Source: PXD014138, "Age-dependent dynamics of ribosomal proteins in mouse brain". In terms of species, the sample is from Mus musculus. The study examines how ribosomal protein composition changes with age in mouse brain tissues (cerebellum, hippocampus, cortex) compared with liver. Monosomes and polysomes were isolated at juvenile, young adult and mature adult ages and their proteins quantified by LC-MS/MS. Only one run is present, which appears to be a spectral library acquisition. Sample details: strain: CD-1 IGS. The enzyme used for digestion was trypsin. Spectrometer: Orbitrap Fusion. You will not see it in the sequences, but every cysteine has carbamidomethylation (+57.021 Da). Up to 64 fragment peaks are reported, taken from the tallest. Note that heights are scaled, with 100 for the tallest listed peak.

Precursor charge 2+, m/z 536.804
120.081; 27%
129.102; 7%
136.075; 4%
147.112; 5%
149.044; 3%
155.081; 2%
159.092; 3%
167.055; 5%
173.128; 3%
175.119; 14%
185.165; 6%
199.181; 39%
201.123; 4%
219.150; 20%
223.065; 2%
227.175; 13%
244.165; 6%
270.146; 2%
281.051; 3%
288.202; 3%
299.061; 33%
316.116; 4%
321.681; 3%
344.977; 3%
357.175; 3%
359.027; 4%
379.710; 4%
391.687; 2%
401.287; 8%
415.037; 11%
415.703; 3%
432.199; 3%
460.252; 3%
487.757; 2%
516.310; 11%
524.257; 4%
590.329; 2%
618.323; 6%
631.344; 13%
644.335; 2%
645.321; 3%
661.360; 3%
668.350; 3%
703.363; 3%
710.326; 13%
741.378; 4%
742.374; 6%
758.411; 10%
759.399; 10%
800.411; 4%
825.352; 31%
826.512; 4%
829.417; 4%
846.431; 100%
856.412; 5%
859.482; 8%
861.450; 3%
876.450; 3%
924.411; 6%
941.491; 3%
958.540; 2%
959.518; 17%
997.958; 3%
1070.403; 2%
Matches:
1. ILSQDDLLR	0.99
Formula: C46H81N13O16 | Backbone bonds with an ion: 8 of 8 | Stretches of unproven order: none
Labelled peaks: int(LS-CO) = 173.128; y1 = 175.119; a2 = 199.181; int(LS) = 201.123; b2 = 227.175; y2 = 288.202; y3 = 401.287; y4 = 516.310; y5 = 631.344; y6-H2O = 741.378; y6-NH3 = 742.374; y6 = 759.399; y7-NH3 = 829.417; y7 = 846.431; y8-H2O = 941.491; y8 = 959.518